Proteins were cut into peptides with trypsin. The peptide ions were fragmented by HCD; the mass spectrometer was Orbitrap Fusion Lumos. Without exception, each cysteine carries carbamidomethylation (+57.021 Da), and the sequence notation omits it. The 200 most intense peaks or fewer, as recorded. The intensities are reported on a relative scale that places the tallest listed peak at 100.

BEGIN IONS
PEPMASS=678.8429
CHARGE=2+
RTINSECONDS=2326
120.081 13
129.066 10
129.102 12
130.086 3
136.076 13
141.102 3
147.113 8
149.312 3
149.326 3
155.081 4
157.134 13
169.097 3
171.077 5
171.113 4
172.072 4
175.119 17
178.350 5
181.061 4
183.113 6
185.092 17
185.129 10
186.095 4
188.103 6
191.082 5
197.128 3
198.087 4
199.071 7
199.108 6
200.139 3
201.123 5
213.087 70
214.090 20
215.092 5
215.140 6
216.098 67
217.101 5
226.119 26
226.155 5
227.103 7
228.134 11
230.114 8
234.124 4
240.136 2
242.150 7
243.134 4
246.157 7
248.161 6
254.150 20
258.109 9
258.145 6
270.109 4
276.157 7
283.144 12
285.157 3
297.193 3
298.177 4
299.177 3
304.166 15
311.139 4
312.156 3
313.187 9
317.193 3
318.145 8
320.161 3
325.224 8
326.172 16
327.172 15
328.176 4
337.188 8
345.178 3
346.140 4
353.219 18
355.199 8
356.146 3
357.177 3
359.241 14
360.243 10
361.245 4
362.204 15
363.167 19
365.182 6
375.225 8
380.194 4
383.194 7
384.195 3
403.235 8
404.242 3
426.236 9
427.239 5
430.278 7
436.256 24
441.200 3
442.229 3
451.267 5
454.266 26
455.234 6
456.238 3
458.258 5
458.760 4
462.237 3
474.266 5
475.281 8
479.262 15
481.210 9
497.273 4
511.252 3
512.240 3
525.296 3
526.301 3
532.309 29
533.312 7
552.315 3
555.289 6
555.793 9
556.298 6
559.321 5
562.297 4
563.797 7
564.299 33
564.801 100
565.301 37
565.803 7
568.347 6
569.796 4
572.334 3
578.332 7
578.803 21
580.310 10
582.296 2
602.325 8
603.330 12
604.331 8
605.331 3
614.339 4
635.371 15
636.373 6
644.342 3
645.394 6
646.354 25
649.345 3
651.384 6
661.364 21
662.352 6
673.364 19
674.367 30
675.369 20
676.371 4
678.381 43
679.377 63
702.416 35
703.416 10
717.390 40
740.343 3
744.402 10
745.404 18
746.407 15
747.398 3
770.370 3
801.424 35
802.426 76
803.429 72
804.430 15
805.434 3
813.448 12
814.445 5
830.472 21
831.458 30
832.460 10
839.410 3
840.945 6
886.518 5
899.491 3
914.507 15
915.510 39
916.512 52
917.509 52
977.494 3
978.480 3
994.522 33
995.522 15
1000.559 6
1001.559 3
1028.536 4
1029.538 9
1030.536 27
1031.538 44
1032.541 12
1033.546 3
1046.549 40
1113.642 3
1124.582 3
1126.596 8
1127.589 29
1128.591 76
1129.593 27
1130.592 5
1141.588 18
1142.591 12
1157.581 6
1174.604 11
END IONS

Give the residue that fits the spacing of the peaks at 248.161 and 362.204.
The match is asparagine (N): gap 114.043, residue mass 114.043.

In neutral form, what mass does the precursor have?
From (m/z − 1.00728) × 2 we get 1355.671 Da.

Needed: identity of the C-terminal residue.
K (lysine).

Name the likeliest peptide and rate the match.
1) TNFYEGIGLNTK (99%)

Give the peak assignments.
216.098 b2
702.416 y7
994.522 y9
831.458 y8
532.309 y5
363.167 b3
1141.588 y10
362.204 y3
995.522 y9 13C
136.076 Y immonium
120.081 F immonium
129.102 y1-H2O
1142.591 y10 13C
813.448 y8-H2O
703.416 y7 13C
832.460 y8 13C
147.113 y1
199.071 b2-NH3
533.312 y5 13C
248.161 y2
188.103 a2
645.394 y6
814.445 y8-H2O 13C
458.258 y4-NH3
217.101 b2 13C
346.140 b3-NH3
562.297 y10-H2O++
198.087 b2-H2O
130.086 y1-NH3
977.494 y9-NH3
345.178 y3-NH3
Probably co-isolated: AGVPDLGAAQDLAR (2+, m/z 677.36): b2 129.066, y1 175.119, b3 228.134, y2 246.157, y3 359.241, y4 474.266, y5 602.325, y6 673.364, y7 744.402, y8 801.424, y9 914.507, y10 1029.538